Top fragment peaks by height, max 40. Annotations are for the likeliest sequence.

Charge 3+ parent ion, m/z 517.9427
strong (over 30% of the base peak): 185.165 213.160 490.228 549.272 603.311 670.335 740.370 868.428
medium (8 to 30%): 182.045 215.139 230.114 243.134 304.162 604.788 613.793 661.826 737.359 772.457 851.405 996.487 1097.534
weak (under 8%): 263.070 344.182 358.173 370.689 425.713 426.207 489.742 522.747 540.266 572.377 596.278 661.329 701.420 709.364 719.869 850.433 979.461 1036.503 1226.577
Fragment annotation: y2 (304.162); y4 (490.228); y5 (603.311); y6 (740.370); y6++ (370.689); y7 (868.428); y8 (996.487); y9 (1097.534); y9++ (549.272); y10 (1226.577); y10++ (613.793); y11++ (670.335); y12++ (719.869); b2 (213.160); y7-NH3 (851.405); y7-H2O++ (425.713); y7-NH3++ (426.207); y8-NH3 (979.461); y8-H2O++ (489.742); y9-H2O++ (540.266); y10-H2O++ (604.788); y11-H2O++ (661.329); y11-NH3++ (661.826); a2 (185.165); internal LE-CO (215.139); internal TQ (230.114); internal LE (243.134); internal LET (344.182); internal TQQ (358.173)
First choice: LVLETQQHLGEER
Chance of being right: 0.99
Elemental formula: C66H110N20O23
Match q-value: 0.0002
Observed mass: 1550.806 Da

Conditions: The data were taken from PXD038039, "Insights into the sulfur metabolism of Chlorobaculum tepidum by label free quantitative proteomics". Sample origin: Chlorobaculum tepidum TLS. Label-free proteomics of the green sulfur bacterium Chlorobaculum tepidum at different metabolic states: sulfur production (10 h), start (20 h) and end (40 h) of sulfur consumption after incubation. Whole cell lysates and purified extracellular sulfur globules were analysed. Experimental condition: material: extracellular sulfur globules; time: 40 hours post incubation. The protease used was trypsin. Fragmentation mode: HCD.